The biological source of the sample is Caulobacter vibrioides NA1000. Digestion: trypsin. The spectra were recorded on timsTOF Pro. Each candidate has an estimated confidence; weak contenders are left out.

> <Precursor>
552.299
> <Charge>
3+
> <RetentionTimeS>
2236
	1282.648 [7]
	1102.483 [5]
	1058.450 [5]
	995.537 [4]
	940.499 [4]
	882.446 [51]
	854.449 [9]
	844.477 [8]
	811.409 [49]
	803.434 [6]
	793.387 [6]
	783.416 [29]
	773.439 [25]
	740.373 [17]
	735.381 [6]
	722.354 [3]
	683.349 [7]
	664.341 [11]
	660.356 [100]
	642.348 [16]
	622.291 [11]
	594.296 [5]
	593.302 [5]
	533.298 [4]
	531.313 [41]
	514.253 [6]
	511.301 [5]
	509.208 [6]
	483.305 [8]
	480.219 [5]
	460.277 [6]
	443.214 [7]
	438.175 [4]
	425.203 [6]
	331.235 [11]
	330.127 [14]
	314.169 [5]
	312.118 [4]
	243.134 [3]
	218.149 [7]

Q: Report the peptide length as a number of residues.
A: 16 amino acid residues.

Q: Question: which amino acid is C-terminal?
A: Lysine, written K.

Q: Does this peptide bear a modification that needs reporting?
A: No modifications to list.

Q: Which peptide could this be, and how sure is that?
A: FLLHGDGAAIEAELAK
Match confidence: 0.99
Could also be: none in contention

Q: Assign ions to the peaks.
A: y2+ at 218.149 | int(IE) at 243.134 | int(EAE-H2O) at 312.118 | int(AIE) at 314.169 | int(EAE) at 330.127 | y3+ at 331.235 | int(IEAE) at 443.214 | y4+ at 460.277 | a4+ at 483.305 | b4+ at 511.301 | y5+ at 531.313 | y6-H2O+ at 642.348 | y6+ at 660.356 | b6+ at 683.349 | b7+ at 740.373 | y7+ at 773.439 | a8+ at 783.416 | b8+ at 811.409 | y8+ at 844.477 | a9+ at 854.449 | b9+ at 882.446 | b10+ at 995.537

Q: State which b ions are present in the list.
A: b4, b6, b7, b8, b9 and b10.

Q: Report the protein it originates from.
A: Phosphate acyltransferase (plsX, Q9A8I5), residues 37 to 52.

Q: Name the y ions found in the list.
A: y2, y3, y4, y5, y6, y7 and y8.

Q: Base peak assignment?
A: The signal at m/z 660.356 is annotated y6+: the last 6 residues (EAELAK), charge 1+.